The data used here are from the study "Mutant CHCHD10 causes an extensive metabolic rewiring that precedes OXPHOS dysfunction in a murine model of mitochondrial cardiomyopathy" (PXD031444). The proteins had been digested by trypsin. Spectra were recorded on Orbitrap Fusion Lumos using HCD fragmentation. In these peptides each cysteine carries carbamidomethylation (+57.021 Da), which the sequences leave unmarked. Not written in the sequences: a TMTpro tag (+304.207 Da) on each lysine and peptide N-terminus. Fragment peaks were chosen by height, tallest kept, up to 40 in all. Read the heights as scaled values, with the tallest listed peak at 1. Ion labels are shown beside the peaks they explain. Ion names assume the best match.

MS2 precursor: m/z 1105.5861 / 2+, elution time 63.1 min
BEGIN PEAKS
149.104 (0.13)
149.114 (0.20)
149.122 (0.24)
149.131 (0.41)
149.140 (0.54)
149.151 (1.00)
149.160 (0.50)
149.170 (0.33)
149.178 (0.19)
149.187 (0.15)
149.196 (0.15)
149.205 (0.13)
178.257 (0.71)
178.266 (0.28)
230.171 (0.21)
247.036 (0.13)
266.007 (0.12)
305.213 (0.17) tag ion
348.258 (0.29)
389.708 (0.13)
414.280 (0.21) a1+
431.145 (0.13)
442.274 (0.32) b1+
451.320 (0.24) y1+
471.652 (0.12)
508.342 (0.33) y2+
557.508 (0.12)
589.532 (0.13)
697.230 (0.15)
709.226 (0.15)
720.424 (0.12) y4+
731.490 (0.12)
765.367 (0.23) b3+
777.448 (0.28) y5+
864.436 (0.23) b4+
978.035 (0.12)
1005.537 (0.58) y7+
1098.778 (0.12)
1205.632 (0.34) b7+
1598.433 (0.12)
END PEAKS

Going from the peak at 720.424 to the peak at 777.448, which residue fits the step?
Gap 57.024: glycine (G), residue mass 57.021.

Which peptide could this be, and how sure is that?
- HYCVILDPMGPDGK 99%

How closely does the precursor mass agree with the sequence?
Expected m/z 1105.5833; deviation +2.5 ppm.

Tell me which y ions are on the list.
y1, y2, y4, y5 and y7.

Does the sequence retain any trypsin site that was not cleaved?
No.